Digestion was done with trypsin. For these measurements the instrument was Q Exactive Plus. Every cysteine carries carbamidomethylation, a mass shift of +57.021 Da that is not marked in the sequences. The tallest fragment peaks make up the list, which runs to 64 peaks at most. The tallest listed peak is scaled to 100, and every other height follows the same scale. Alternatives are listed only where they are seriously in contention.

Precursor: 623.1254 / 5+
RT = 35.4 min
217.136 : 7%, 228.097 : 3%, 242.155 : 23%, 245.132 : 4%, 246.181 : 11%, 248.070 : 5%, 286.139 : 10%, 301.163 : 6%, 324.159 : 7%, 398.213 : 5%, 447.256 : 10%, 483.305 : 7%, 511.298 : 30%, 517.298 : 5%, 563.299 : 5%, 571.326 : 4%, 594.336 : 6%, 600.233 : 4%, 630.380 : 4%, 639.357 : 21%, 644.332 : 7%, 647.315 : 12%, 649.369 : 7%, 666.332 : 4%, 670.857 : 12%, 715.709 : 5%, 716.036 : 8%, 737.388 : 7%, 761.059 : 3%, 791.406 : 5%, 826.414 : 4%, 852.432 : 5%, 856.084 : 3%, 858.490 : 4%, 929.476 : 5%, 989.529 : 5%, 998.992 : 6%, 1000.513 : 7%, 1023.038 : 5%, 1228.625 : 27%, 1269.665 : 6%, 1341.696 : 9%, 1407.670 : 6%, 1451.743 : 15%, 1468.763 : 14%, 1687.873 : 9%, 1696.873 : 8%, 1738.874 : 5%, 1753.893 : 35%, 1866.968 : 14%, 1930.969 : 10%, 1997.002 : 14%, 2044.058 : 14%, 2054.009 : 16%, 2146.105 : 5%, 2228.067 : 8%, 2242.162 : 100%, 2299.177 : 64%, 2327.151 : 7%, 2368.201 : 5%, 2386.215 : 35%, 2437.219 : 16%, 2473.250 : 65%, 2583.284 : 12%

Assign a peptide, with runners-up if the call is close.
SRGPIQSSGPTIQDYLNRPRPTWEEVK - 0.99

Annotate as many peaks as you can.
246.181,y2
301.163,b3
398.213,b4
483.305,a5
511.298,b5
563.299,y13+++
639.357,b6
644.332,y15+++
715.709,y17+++
791.406,y6
852.432,b9-H2O
1228.625,y21-NH3++
1407.670,b14-NH3
1687.873,y13
1930.969,y15
2044.058,y16
2242.162,y18
2299.177,y19
2368.201,y20-H2O
2386.215,y20
2473.250,y21
2583.284,y22-H2O

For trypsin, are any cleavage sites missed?
Count: 1. Location: after R2.

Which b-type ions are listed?
b3, b4, b5 and b6.

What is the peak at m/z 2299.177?
Assignment for m/z 2299.177: y19, i.e. the last 19 residues (GPTIQDYLNRPRPTWEEVK), charge 1+.